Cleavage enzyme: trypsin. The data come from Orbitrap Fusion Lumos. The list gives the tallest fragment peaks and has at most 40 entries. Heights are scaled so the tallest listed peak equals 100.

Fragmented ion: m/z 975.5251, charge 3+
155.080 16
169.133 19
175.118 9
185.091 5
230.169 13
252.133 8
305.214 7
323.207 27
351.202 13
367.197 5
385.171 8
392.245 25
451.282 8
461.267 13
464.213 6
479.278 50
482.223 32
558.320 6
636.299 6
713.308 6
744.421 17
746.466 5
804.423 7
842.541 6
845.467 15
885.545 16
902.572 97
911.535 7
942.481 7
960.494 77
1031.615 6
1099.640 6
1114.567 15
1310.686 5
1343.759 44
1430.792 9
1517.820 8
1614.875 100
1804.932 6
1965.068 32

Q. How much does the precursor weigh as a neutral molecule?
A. 2923.553 Da, calculated as (m/z − 1.00728) × 3.

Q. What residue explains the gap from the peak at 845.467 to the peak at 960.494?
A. The distance between the peaks is 115.027, which fits the residue mass of aspartate (D), 115.027.

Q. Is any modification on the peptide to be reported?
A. Modified: yes (a TMTpro tag on the N-terminus and a TMTpro tag on K22).

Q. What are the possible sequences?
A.
#1 [+304.2071]-SSPPATDPGPVPSSPSQEPPTK[+304.2071]R (prob. 99%)

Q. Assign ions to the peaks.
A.
mz,ion
155.080,PG internal
175.118,y1
185.091,SP internal
252.133,PGP internal
305.214,tag ion
351.202,PGPV internal
367.197,PPAT internal
385.171,PATD internal
392.245,b1
451.282,a2
461.267,b2-H2O
479.278,b2
482.223,PPATD internal
558.320,b3-H2O
636.299,PSQEPP internal
744.421,b5
845.467,b6
885.545,y5-NH3
902.572,y5
942.481,b7-H2O
960.494,b7
1031.615,y6
1114.567,b9
1310.686,b11
1343.759,y9
1430.792,y10
1517.820,y11
1614.875,y12
1965.068,y16

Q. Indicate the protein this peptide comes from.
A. UBX domain-containing protein 1 (Ubxn1, Q922Y1), residues 187 to 209.